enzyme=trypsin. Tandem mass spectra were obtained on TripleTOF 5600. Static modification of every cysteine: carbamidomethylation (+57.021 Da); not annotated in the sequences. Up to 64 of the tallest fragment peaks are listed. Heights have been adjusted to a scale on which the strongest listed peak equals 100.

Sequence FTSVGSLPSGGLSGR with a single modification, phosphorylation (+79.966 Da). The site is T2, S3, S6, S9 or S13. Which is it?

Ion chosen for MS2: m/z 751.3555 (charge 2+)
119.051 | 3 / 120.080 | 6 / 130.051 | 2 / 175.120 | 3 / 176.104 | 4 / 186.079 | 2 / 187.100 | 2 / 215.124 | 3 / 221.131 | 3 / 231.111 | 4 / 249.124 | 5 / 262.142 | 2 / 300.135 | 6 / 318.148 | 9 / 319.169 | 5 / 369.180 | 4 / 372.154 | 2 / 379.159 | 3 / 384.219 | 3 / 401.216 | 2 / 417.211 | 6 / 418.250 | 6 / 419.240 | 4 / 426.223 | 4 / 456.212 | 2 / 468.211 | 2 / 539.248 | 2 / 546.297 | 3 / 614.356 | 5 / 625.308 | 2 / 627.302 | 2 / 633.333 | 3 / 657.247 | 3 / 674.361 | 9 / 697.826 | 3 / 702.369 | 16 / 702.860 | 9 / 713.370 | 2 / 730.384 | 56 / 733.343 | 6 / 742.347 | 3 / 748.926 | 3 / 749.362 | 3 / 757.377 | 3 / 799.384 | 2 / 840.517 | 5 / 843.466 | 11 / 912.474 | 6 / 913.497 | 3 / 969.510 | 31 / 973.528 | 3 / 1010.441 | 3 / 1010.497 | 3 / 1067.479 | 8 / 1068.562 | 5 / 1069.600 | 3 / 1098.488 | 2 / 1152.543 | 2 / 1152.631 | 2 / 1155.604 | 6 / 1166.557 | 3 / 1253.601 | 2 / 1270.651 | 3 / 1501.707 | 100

The modification is located at S6, i.e. FTSVGS(+79.97)LPSGGLSGR. Agreement with y11 at 1067.479 and y12 at 1166.557 is found for S6 but not for S3. Ion(s) y7 at 633.333, y8 at 730.384 and y9 at 843.466: match for S6, no match for S9. What is seen for b2 at 249.124, y11 at 1067.479 and y12 at 1166.557 fits S6 and does not fit T2.

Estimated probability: 99%
Fragment ions:
imm. F	120.080
y1	175.120
a2	221.131
b2-18	231.111
b2	249.124
b3-18	318.148
y3	319.169
b4-18	417.211
y6	546.297
y13^2+	627.302
y7	633.333
b7-98	674.361
p-98^2+	702.369
y8-17	713.370
y8	730.384
p-18^2+	742.347
y9	843.466
y10-98	912.474
y11-98	969.510
y11	1067.479
y12-98	1068.562
y13-98	1155.604
y12	1166.557
y13	1253.601
p	1501.707